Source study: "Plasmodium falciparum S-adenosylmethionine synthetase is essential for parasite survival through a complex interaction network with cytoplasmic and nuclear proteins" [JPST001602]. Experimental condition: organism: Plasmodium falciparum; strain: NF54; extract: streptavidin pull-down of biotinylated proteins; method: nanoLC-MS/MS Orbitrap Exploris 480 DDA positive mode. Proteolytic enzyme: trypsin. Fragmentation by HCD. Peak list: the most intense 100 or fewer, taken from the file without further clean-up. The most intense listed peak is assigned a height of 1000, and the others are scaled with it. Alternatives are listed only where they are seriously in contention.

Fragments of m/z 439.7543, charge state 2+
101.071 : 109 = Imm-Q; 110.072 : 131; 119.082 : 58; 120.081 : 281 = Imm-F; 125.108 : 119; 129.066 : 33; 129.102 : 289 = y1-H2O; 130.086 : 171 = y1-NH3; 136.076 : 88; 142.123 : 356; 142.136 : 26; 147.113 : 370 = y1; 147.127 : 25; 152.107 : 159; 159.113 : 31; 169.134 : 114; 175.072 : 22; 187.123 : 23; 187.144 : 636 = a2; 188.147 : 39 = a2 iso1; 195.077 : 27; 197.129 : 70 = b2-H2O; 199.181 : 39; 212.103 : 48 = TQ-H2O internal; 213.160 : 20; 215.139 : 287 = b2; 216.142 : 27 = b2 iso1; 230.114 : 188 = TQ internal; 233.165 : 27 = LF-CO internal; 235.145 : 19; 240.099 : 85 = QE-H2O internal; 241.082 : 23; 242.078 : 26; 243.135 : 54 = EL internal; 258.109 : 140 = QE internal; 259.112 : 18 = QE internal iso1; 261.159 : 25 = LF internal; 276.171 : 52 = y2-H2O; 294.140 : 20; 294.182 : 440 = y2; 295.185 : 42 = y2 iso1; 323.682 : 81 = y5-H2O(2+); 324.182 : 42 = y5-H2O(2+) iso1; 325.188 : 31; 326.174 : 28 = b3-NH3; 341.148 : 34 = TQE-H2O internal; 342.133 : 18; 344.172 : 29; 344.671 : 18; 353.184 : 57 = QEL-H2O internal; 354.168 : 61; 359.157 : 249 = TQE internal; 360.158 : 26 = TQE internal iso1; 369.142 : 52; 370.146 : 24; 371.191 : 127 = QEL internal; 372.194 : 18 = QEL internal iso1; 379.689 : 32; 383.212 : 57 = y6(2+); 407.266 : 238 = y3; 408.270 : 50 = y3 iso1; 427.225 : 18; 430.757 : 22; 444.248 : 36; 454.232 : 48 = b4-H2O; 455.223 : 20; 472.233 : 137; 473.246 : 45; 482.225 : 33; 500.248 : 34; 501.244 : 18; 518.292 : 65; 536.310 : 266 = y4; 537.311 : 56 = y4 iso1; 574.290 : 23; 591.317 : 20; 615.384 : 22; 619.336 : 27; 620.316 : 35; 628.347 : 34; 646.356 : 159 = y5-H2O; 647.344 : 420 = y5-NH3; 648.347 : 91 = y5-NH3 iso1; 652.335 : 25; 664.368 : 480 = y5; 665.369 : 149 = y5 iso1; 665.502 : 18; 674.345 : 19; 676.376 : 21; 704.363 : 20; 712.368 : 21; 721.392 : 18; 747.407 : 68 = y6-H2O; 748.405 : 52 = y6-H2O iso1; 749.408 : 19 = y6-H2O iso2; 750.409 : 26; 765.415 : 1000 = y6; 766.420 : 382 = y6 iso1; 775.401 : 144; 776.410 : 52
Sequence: LTQELFK [confident, 99%]
Monoisotopic mass: 877.4909 Da
Matched intensity: 75%
Bonds covered: 6 of 6
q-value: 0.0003
Neutral mass: 877.494 Da